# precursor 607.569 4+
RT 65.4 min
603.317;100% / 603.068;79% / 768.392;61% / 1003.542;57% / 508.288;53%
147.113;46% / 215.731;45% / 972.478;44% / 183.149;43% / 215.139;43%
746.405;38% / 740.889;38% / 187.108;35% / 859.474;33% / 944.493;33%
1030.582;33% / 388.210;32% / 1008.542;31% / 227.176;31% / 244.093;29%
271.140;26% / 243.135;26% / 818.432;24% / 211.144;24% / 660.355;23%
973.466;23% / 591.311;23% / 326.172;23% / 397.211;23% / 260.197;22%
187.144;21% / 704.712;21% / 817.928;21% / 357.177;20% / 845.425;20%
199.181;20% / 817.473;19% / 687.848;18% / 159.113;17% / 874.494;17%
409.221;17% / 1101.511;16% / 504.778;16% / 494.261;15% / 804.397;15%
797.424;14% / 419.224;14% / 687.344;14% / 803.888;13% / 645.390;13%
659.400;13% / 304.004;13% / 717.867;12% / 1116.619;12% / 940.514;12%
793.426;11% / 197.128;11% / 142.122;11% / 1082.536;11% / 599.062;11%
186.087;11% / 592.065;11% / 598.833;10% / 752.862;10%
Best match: EK[Carboxymethyl]NLLHVTDTGVGMTREELVK
Est. probability: 35%
Measured neutral mass: 2426.247 Da
Annotation:
603.317;100% p-NH3⁴⁺ / 603.068;79% p-H2O⁴⁺ / 768.392;61% y14²⁺ / 1003.542;57% none / 508.288;53% none
147.113;46% y1 / 215.731;45% none / 972.478;44% none / 183.149;43% none / 215.139;43% none
746.405;38% none / 740.889;38% none / 187.108;35% none / 859.474;33% none / 944.493;33% none
1030.582;33% none / 388.210;32% b6-H2O²⁺ / 1008.542;31% none / 227.176;31% none / 244.093;29% none
271.140;26% none / 243.135;26% none / 818.432;24% y15²⁺+i / 211.144;24% none / 660.355;23% y12²⁺
973.466;23% none / 591.311;23% y16³⁺ / 326.172;23% none / 397.211;23% b6²⁺ / 260.197;22% none
187.144;21% none / 704.712;21% y19³⁺ / 817.928;21% y15²⁺ / 357.177;20% none / 845.425;20% none
199.181;20% none / 817.473;19% none / 687.848;18% none / 159.113;17% none / 874.494;17% y7
409.221;17% none / 1101.511;16% none / 504.778;16% none / 494.261;15% none / 804.397;15% none
797.424;14% none / 419.224;14% none / 687.344;14% none / 803.888;13% none / 645.390;13% none
659.400;13% none / 304.004;13% none / 717.867;12% y13²⁺ / 1116.619;12% none / 940.514;12% none
793.426;11% b6 / 197.128;11% none / 142.122;11% none / 1082.536;11% b19-H2O²⁺ / 599.062;11% none
186.087;11% none / 592.065;11% none / 598.833;10% none / 752.862;10% none

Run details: This one is from Bos taurus. Experimental condition: material: testes parenchyma. Digestion protease: trypsin. Acquisition details: instrument Q Exactive, fragmentation HCD.